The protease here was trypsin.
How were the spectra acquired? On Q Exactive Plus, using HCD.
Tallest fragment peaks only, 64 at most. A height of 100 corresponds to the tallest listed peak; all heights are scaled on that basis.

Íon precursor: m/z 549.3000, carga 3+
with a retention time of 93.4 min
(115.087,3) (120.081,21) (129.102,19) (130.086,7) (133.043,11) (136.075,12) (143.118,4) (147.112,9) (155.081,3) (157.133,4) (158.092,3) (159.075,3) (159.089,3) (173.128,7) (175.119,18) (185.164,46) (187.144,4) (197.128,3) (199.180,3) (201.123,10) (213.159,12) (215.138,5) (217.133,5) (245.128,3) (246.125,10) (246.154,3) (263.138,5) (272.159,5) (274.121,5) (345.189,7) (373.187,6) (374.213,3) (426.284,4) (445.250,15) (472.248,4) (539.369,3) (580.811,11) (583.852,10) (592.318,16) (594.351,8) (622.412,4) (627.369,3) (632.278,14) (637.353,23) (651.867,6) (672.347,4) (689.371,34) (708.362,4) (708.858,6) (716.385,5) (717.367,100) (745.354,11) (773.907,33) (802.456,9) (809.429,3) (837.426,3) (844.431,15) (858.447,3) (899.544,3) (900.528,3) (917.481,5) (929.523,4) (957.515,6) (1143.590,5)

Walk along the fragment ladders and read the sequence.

The 3+ precursor ion, m/z 549.3000, has neutral mass 1644.878 Da.

y ions read from the C-terminal end; the starting point is water plus a proton (19.018):
y1 175.119: +156.101 = R
y2 246.154: +71.035 = A
y3 374.213: +128.059 = Q
y4 445.250: +71.037 = A
y5 592.318: +147.068 = F
y6 689.371: +97.053 = P
y7 802.456: +113.085 = L/I
y8 917.481: +115.025 = D
MH+ exceeds the last y ion by 728.40, corresponding to an unresolved gap

Here is the b series, read from the N-terminus and starting from a proton (1.007):
b2 213.159: +212.152 = a gap that fits L/I + V (order open)
b3 373.187: +160.028 = C(+57.02)
b? 844.431: +471.244 = an unresolved gap
b? 957.515: +113.084 = L/I

Given the precursor mass, the b ion at 373.187 and the y ion at 917.481 break bonds that are 356.22 apart: an unresolved gap

Result: <gap 212.152>C[+57.0215]<gap 356.22>DLPFAQAR, incomplete where a mass is shown. Leu and Ile weigh the same, so both are written L.

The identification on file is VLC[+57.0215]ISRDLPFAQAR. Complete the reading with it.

VL accounts for the 212.152 gap (calc. 212.152).
ISR accounts for the 356.22 gap (calc. 356.217).
Its calculated mass is 1644.877 Da, and the precursor gives 1644.878.

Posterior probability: 99%
Marked peaks:
y12^2: 717.37
a2: 185.16
y6: 689.37
y13^2: 773.91
y11^2: 637.35
immonium F: 120.08
y1: 175.12
y5: 592.32
b7: 844.43
y4: 445.25
b2: 213.16
y10^2: 580.81
immonium C(cam): 133.04
LC[+57.0215]-CO internal: 246.13
IS internal: 201.12
y7: 802.46
y6^2: 345.19
IS-CO internal: 173.13
b3: 373.19
y12-NH3^2: 708.86
b8: 957.52
LC[+57.0215] internal: 274.12
y8: 917.48
PF-CO internal: 217.13
y10-NH3: 1143.59
ISRD internal: 472.25
a8: 929.52
y6-NH3: 672.35
y12-H2O^2: 708.36
PF internal: 245.13
y1-NH3: 158.09
y3: 374.21
y2: 246.15